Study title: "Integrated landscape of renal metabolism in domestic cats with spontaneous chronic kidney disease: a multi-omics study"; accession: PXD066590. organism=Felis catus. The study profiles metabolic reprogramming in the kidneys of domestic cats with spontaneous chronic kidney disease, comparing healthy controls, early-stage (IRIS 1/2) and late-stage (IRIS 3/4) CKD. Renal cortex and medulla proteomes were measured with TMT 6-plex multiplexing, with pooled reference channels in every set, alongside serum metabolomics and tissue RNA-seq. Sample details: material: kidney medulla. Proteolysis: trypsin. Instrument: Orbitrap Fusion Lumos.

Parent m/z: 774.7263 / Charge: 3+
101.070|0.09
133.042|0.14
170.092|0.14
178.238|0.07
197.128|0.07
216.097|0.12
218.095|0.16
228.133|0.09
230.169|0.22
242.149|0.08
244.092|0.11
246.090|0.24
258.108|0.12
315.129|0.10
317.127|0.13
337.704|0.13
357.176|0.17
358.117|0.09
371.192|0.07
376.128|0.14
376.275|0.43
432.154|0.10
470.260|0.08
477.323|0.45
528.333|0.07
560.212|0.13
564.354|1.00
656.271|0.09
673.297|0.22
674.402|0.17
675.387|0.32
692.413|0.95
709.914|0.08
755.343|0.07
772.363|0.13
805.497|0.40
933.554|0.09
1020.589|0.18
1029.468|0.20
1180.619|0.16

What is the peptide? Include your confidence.
NMADQIVQEIC[Carbamidomethyl]SQIQSTK[TMT6plex] (prob. 99%)

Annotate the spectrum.
Q immonium at 101.070 | C(cam) immonium at 133.042 | internal SQ at 216.097 | a2 at 218.095 | internal VQ at 228.133 | tag ion at 230.169 | internal QI at 242.149 | internal DQ at 244.092 | b2 at 246.090 | internal QE at 258.108 | internal ADQ at 315.129 | b3 at 317.127 | y4-H2O++ at 337.704 | internal DQI at 357.176 | internal C[Carbamidomethyl]SQ-H2O at 358.117 | internal QEI at 371.192 | internal C[Carbamidomethyl]SQ at 376.128 | y1 at 376.275 | b4 at 432.154 | internal IVQE at 470.260 | y2 at 477.323 | b5 at 560.212 | y3 at 564.354 | b6-NH3 at 656.271 | b6 at 673.297 | y4-H2O at 674.402 | y4-NH3 at 675.387 | y4 at 692.413 | b7-NH3 at 755.343 | b7 at 772.363 | y5 at 805.497 | y6 at 933.554 | y7 at 1020.589 | b9 at 1029.468 | y8 at 1180.619

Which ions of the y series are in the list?
y1, y2, y3, y4, y5, y6, y7 and y8.

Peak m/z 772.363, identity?
The peak at m/z 772.363 comes from b7, that is, the first 7 residues (NMADQIV), charge 1+.

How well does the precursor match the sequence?
The expected m/z is 774.7259, making the error +0.5 ppm.